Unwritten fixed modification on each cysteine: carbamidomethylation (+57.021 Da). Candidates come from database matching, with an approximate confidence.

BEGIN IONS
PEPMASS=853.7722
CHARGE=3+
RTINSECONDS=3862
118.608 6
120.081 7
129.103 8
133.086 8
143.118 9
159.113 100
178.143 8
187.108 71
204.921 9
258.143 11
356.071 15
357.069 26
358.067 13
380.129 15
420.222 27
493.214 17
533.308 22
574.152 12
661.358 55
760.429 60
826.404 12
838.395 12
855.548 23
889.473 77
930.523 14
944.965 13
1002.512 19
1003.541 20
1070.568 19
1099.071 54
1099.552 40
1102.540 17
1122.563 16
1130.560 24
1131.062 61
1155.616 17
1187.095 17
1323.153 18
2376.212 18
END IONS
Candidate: SVIGSLNGVHM[+15.9949]FGQNLEVQLSSAR [90%]
Elemental formula: C109H179N33O36S
Monoisotopic mass: 2558.2911 Da
Precursor error: +1.4 ppm
Matched intensity: 55%
Bond coverage: 8 of 23
Order taken from the database: S1-V2, G4-N7, G8-L16, S21-R24
Peak annotations:
* 120.08 = immonium F
* 159.11 = a2
* 187.11 = b2
* 258.14 = internal IGS
* 420.22 = y4
* 533.31 = y5
* 661.36 = y6
* 760.43 = y7
* 889.47 = y8
* 944.97 = y17²⁺
* 1130.56 = y21²⁺
* 1131.06 = y21²⁺ iso1
* 1187.10 = y22²⁺

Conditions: The origin of the sample is Homo sapiens. Acquired with HCD fragmentation.